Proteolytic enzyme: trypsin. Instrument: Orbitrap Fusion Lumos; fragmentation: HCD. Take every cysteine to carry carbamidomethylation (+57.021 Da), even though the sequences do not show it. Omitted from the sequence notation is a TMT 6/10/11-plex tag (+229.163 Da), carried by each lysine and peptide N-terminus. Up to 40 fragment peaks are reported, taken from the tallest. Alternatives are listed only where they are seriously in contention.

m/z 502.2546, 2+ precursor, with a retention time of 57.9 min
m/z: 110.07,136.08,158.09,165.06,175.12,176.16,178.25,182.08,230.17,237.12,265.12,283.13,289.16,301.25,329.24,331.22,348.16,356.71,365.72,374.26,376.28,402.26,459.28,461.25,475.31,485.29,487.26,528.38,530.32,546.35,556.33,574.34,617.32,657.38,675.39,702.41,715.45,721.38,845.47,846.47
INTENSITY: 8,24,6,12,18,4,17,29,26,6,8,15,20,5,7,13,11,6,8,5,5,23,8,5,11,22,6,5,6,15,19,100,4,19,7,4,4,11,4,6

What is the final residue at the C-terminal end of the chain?
Tyrosine (Y)

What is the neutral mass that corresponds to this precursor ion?
It comes to 1002.495 Da, via (m/z − 1.00728) × 2.

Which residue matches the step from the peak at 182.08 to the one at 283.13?
The gap equals 101.05 and corresponds to threonine (T), which has a residue mass of 101.05.

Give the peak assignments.
182.08: y(1)+, 283.13: y(2)+, 331.22: b(1)+, 402.26: b(2)+, 574.34: b(4)+, 721.38: b(5)+, 265.12: y(2)-H2O+, 485.29: b(3)-H2O+, 556.33: b(4)-H2O+, 657.38: b(5)-CH4SO+, 374.26: a(2)+, 475.31: a(3)+, 546.35: a(4)+, 136.08: imm Y, 230.17: whole tag

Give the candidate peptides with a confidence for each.
TATAM[Oxidation]TY - 99%

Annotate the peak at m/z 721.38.
The signal at m/z 721.38 corresponds to b(5)+, namely the first 5 residues (TATAM), charge 1+.

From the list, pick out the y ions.
y1 and y2.

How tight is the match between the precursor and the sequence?
Theoretical m/z 502.2520; mass error +5.1 ppm.